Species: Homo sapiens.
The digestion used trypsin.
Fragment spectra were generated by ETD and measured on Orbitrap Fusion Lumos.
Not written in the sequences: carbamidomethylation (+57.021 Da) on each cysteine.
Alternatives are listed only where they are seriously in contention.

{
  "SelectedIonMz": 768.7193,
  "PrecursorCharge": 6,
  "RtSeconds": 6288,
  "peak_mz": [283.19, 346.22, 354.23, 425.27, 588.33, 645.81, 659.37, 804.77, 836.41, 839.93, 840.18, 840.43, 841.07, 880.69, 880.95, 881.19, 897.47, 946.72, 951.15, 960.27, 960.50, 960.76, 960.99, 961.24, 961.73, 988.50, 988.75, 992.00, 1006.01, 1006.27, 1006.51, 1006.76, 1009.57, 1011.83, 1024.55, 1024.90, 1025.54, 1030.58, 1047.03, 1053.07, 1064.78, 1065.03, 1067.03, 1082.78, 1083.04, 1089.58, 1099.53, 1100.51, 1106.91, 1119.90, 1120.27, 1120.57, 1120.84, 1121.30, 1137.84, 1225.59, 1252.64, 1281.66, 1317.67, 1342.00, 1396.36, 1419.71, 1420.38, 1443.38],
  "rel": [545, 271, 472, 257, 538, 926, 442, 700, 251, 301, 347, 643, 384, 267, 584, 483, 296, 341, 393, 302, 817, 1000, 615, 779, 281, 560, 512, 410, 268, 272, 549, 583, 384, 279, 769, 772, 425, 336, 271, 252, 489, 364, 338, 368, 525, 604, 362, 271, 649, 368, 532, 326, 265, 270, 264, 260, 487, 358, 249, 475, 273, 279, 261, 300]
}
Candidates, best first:
  KHAAYAWPFYKPVDVEALGLHDYCDIIKHPM[+15.9949]DM[+15.9949]STIKSK [very likely, 90%]
PTMs: oxidation on M31 and oxidation on M33 | Molecular formula: C210H316N52O59S3 | Bonds covered: 11 of 38 | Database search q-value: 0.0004 | Source protein: Bromodomain-containing protein 4 (BRD4, O60885) | Taxon: Homo sapiens | Measured neutral mass: 4606.272 Da | Stretches of unproven order: K1-H2, W7-F9, K11-E16, A17-H21, D22-K28, H29-I36, K37-K39
Annotated peaks: c2 (283.19) | z3 (346.22) | c3 (354.23) | c4 (425.27) | c5 (588.33) | z11 2+ (645.81) | c6 (659.37) | c16 2+ (960.50) | c9 (1089.58) | z18 2+ (1099.53) | c28 3+ (1106.91) | c10 (1252.64) | z12+H (1419.71)